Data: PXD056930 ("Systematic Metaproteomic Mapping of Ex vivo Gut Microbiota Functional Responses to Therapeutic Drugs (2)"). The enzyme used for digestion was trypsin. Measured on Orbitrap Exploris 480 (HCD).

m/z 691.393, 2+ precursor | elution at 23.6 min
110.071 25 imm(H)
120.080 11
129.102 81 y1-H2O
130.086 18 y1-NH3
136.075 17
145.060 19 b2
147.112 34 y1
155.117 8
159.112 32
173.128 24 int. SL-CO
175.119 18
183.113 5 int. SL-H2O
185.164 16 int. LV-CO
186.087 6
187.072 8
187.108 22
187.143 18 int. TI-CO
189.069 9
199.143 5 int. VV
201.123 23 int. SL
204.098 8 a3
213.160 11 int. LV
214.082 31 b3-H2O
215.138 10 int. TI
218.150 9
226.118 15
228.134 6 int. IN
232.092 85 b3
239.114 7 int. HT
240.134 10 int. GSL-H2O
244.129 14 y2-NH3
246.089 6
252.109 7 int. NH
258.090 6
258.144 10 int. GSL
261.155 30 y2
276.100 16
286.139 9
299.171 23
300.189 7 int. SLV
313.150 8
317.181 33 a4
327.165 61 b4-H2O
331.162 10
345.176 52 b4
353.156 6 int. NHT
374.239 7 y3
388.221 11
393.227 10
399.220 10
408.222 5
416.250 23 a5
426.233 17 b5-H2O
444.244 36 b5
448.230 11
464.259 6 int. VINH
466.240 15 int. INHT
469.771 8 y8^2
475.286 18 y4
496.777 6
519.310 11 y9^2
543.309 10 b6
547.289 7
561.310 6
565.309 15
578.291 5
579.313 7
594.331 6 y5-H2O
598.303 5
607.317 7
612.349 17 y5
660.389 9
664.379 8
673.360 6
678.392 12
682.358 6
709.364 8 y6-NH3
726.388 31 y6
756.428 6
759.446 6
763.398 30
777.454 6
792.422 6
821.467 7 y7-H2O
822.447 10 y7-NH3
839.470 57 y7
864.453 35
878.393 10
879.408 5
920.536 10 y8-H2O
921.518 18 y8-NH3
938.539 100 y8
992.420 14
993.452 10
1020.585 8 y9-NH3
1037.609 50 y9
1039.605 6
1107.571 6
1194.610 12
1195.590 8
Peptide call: SGSLVVINHTINK
Probability correct: 99%
Close rivals: none
Elemental formula: C60H104N18O19; Theoretical neutral mass: 1380.7725 Da; Share of listed intensity explained: 68%; Backbone bonds with an ion: 11 of 12; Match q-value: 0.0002; Measured neutral mass: 1380.771 Da